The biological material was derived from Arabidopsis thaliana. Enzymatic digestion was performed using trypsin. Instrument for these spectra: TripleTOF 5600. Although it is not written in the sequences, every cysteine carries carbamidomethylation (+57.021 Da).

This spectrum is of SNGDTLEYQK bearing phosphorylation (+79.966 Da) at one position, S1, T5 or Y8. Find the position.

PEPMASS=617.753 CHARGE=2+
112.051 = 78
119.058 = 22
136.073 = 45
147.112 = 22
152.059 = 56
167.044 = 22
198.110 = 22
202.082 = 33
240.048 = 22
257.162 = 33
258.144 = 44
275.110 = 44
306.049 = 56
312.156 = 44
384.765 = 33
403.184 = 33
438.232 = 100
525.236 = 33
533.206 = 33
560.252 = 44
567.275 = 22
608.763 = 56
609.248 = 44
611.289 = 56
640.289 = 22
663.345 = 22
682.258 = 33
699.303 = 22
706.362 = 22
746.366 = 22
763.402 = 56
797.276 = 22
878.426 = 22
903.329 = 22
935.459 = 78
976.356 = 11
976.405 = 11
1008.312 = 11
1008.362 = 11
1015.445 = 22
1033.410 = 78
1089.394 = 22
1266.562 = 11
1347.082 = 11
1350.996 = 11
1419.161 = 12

Modification site T5, peptide SNGDT[Phospho]LEYQK. Supporting ion data: y3 at 438.232, y4 at 567.275 and b7 at 797.276. Fit: T5, not Y8. T5 fits b2 at 202.082, y7 at 976.405 and y8 at 1033.410; the alternative, S1, fails to.

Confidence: almost certain
Assigned peaks:
136.073 immonium Y
147.112 y1
202.082 b2
257.162 y2-H2O
258.144 y2-NH3
438.232 y3
567.275 y4
609.248 prec-NH3(2+)
663.345 y5-NH3
699.303 b7-H3PO4
763.402 y6-H3PO4
797.276 b7
878.426 y7-H3PO4
935.459 y8-H3PO4
976.405 y7
1033.410 y8